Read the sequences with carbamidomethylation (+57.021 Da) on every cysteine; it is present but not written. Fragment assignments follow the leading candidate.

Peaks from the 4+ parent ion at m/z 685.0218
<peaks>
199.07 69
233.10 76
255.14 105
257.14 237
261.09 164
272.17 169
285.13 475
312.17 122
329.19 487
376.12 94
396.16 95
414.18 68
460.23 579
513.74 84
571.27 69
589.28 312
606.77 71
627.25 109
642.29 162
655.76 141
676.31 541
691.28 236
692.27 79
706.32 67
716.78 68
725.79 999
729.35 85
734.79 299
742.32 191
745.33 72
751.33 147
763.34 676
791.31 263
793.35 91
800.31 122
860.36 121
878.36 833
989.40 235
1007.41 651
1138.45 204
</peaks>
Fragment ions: 272.17 (y(2) +PR); 329.19 (y(3) +G); 460.23 (y(4) +M); 589.28 (y(5) +E); 676.31 (y(6) +S); 763.34 (y(7) +S); 878.36 (y(8) +D); 1007.41 (y(9) +E); 1138.45 (y(10) +M); 285.13 (b(2) +HF); 414.18 (b(3) +E); 627.25 (b(11)(2+)); 655.76 (b(12)(2+) +G); 691.28 (b(13)(2+) +A); 734.79 (b(14)(2+) +S); 800.31 (b(15)(2+) +M); 255.14 (y(2)-NH3); 312.17 (y(3)-NH3); 571.27 (y(5)-H2O); 745.33 (y(7)-H2O); 860.36 (y(8)-H2O); 989.40 (y(9)-H2O); 396.16 (b(3)-H2O); 513.74 (b(10)-H3PO4(2+)); 606.77 (b(12)-H3PO4(2+)); 642.29 (b(13)-H3PO4(2+)); 725.79 (b(14)-H2O(2+)); 751.33 (b(15)-H3PO4(2+)); 791.31 (b(15)-H2O(2+)); 257.14 (a(2)); 233.10 (internal ME-CO); 261.09 (internal ME); 376.12 (internal MED)
Ranked matches:
1) HFES[Phospho]TGRASAEGASMMEDSSEMGPR, 55%
2) HFESTGRAS[Phospho]AEGASMMEDSSEMGPR, 35%
3) HFEST[Phospho]GRASAEGASMMEDSSEMGPR, 10%
Too few site-determining ions to place the modification firmly.
Observed mass: 2736.058 Da

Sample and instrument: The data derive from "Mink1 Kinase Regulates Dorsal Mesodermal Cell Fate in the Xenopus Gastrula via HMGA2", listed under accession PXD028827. This one is from Xenopus tropicalis. Sample details: material: whole embryo lysate, soluble fraction; genotype: mink1 crispant; treatment: Cas9 with mink1 sgRNA injection; time: stage 12. The instrument in this experiment was LTQ Orbitrap Elite.